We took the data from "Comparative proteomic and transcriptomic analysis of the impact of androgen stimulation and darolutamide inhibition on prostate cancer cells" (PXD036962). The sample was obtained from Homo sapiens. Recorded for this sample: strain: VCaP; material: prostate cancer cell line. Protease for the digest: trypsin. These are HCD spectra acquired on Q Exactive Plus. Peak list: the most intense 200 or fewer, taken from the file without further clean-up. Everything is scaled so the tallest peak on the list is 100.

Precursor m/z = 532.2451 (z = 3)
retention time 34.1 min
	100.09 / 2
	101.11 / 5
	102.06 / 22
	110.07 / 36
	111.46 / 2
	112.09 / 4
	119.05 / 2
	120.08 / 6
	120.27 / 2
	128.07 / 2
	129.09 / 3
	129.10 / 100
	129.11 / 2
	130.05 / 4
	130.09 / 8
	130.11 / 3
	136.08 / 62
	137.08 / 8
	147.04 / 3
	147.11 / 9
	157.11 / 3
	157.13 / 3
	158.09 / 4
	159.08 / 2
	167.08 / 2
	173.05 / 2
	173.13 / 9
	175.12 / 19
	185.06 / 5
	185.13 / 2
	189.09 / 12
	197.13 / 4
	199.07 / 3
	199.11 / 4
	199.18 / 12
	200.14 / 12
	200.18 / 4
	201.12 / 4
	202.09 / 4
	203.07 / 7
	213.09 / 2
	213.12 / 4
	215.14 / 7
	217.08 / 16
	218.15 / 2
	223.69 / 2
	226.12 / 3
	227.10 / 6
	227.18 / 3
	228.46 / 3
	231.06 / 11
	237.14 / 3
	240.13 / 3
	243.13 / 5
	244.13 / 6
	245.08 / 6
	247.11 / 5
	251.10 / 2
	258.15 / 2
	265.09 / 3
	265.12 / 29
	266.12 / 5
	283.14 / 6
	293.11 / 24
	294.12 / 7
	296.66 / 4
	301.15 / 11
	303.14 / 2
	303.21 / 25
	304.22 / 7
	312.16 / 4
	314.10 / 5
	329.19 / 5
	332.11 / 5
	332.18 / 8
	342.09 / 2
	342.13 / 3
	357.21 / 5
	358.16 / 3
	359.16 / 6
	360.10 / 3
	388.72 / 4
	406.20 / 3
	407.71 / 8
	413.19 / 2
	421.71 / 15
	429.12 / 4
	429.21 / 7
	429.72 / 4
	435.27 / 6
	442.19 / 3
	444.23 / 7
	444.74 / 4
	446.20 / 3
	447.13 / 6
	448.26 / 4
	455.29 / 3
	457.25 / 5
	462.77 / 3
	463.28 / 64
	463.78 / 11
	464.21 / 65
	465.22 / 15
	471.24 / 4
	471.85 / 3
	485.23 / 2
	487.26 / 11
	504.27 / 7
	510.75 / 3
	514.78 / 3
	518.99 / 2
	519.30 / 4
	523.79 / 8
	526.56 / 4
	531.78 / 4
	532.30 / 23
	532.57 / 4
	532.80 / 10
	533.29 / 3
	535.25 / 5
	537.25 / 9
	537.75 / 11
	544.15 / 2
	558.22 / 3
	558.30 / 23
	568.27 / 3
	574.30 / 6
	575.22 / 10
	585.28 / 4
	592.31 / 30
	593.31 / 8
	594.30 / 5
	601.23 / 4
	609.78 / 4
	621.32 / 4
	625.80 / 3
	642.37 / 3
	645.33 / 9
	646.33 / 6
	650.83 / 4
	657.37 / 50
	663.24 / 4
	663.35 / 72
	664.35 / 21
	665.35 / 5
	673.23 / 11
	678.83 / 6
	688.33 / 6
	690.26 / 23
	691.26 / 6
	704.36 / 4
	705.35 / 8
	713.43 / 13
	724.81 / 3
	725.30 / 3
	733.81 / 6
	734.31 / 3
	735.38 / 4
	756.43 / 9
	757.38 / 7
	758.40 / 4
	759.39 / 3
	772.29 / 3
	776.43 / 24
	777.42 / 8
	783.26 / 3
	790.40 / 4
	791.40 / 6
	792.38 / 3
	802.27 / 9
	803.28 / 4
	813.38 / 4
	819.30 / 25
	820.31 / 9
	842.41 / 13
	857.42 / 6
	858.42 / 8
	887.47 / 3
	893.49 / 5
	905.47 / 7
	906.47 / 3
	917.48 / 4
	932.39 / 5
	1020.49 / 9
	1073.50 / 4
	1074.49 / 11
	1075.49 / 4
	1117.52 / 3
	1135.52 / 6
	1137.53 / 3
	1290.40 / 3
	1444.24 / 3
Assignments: 147.11 -> y1, 301.15 -> y3, 464.21 -> y4, 592.31 -> y5, 296.66 -> y5++, 663.35 -> y6, 332.18 -> y6++, 776.43 -> y7, 388.72 -> y7++, 905.47 -> y8, 1020.49 -> y9, 510.75 -> y9++, 1135.52 -> y10, 568.27 -> y10++, 733.81 -> y13++, 244.13 -> b2, 359.16 -> b3, 690.26 -> b6, 819.30 -> b7, 932.39 -> b8, 724.81 -> b13++, 129.10 -> y1-H2O, 130.09 -> y1-NH3, 283.14 -> y3-H2O, 446.20 -> y4-H2O, 574.30 -> y5-H2O, 645.33 -> y6-H2O, 887.47 -> y8-H2O, 444.23 -> y8-H2O++, 1117.52 -> y10-H2O, 609.78 -> y11-H2O++, 725.30 -> y13-NH3++, 226.12 -> b2-H2O, 227.10 -> b2-NH3, 342.13 -> b3-NH3, 442.19 -> b4-H2O, 673.23 -> b6-NH3, 802.27 -> b7-NH3, 101.11 -> a1, 526.56 -> parent-NH3+++, 314.10 -> DDT-H2O internal, 332.11 -> DDT internal, 342.09 -> DDE-H2O internal, 358.16 -> DEI internal, 360.10 -> DDE internal, 447.13 -> DDTD internal, 102.06 -> imm(E), 136.08 -> imm(Y), 137.08 -> imm(Y) isotope, 444.74 -> y8-H2O++ isotope, 465.22 -> y4 isotope, 593.31 -> y5 isotope, 646.33 -> y6-H2O isotope, 664.35 -> y6 isotope, 691.26 -> b6 isotope, 734.31 -> y13++ isotope, 803.28 -> b7-NH3 isotope, 820.31 -> b7 isotope, 906.47 -> y8 isotope
Sequences that fit:
1. KDDTDDEIAKYD[Dehydrated]GK (probable)
PTMs: dehydration on D12; Chemical formula: C67H103N17O28; Mass error: -1.5 ppm; Matched intensity: 44%; Bond coverage: 12 of 13; Source protein: Calnexin (CANX, P27824); Protein positions: 90-103; Order not shown by the fragments: D12-G13